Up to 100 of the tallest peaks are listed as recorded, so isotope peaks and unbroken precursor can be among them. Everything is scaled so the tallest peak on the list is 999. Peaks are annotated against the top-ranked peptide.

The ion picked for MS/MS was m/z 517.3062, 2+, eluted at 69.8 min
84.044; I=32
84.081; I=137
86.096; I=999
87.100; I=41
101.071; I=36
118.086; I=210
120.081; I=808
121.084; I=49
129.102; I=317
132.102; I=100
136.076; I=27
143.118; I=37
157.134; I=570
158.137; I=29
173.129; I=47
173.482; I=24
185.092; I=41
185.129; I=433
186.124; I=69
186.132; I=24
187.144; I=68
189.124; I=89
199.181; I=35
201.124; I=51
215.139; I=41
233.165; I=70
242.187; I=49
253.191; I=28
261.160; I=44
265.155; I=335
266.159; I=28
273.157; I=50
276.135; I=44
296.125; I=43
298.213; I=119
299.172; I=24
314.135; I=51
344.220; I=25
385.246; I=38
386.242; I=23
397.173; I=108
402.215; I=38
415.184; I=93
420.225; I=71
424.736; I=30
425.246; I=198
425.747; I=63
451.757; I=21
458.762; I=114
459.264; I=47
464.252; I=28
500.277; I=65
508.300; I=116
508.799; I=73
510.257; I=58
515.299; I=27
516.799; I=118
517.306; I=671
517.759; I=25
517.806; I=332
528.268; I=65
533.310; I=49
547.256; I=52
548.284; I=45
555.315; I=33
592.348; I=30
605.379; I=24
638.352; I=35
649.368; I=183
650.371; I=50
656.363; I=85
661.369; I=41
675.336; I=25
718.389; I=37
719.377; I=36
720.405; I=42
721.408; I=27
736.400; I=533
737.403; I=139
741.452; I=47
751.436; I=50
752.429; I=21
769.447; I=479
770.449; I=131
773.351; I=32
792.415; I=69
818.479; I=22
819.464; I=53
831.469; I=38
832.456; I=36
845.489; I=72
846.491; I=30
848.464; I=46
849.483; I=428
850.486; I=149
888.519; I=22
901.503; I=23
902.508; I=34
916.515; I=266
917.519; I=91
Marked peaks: 132.102 is y1 +L, 189.124 is y2 +G, 464.252 is y4 +FQ, 592.348 is y5 +K, 649.368 is y6 +G, 736.400 is y7 +S, 849.483 is y8 +L, 425.246 is y8^2, 185.129 is b2 +AL, 298.213 is b3 +L, 385.246 is b4 +S, 845.489 is b8, 902.508 is b9 +G, 451.757 is b9^2, 299.172 is y3-H2O, 718.389 is y7-H2O, 719.377 is y7-NH3, 831.469 is y8-H2O, 832.456 is y8-NH3, 157.134 is a2, 508.300 is p-H2O^2, 517.306 is p^2, 173.129 is int(LS-CO), 186.124 is int(GK), 201.124 is int(LS), 273.157 is int(SGK), 276.135 is int(FQ), 386.242 is int(LSGK), 420.225 is int(SGKF), 84.044 is Q-NH3 immonium, 84.081 is K-NH3 immonium, 86.096 is L/I immonium, 101.071 is Q immonium, 120.081 is F immonium, 87.100 is L/I immonium 13C, 121.084 is F immonium 13C, 158.137 is a2 13C, 186.132 is b2 13C, 425.747 is y8^2 13C, 508.799 is p-H2O^2 13C, 517.806 is p^2 13C, 650.371 is y6 13C, 737.403 is y7 13C, 846.491 is b8 13C, 850.486 is y8 13C
Putative IDs:
#1 ALLSGKFQGL (prob. 99%)
Mods: none | Elemental formula: C48H80N12O13 | Calculated monoisotopic mass: 1032.5968 Da | Precursor error: +1.0 ppm | Explained intensity: 64% | Protein match: M-phase inducer phosphatase 3 (CDC25C, P30307) | Position in protein: 312-321 | Taxon: Homo sapiens | Neutral mass: 1032.598 Da | Order not fixed by the main ion series: A1-L2, F7-Q8
Probable second peptide in the scan: KLPSETIFV/2 at m/z 517.30, with 118.086 is y1, 242.187 is b2, 265.155 is y2, 555.315 is b5, 656.363 is b6, 769.447 is b7, 792.415 is y7, 916.515 is b8

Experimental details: Sample organism: Homo sapiens. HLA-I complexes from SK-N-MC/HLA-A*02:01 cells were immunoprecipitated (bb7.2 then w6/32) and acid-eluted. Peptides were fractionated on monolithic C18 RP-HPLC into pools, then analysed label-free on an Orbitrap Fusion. The sample: run type: fraction series; strain: SK-N-MC expressing HLA-A*02:01; material: cells; health: Ewing sarcoma; treatment: interferon gamma; dose: 100 IU/mL; time: 24 h; extract: HLA class I peptides (bb7.2 immunoprecipitation); fraction: 4. Digestion enzyme: none used. The instrument was Orbitrap Fusion, and the fragmentation method was HCD.